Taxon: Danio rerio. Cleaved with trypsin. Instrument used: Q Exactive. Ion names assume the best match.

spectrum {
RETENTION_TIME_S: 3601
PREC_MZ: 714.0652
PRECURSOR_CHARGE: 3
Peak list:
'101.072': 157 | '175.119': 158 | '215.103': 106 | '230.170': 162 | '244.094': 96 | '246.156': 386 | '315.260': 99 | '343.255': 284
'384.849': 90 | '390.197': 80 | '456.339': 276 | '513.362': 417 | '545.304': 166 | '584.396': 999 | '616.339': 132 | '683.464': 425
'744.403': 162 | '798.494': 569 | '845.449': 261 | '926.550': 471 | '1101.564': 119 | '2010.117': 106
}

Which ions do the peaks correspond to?
175.12 (y1 +R) | 246.16 (y2 +A) | 545.30 (y5 +GLE) | 616.34 (y6 +A) | 744.40 (y7 +Q) | 845.45 (y8 +T) | 1101.56 (y10 +QQ) | 343.26 (b1 +(+229.16)-I) | 456.34 (b2 +I) | 513.36 (b3 +G) | 584.40 (b4 +A) | 683.46 (b5 +V) | 798.49 (b6 +D) | 926.55 (b7 +Q) | 315.26 (a1) | 215.10 (internal VD) | 244.09 (internal DQ) | 101.07 (Q immonium) | 230.17 (whole tag)

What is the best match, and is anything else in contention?
(+229.16)-IIGAVDQIQQTQAGLEAR, probability 99%

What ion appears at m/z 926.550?
At m/z 926.550: b7, corresponding to the first 7 residues (IIGAVDQ), charge 1+.

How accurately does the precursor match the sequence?
The expected m/z is 714.0690, making the error -5.3 ppm.

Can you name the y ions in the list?
y1, y2, y5, y6, y7, y8 and y10.

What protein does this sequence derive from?
Caveolae-associated protein 1b (cavin1b, A6NA21), residues 72 to 89.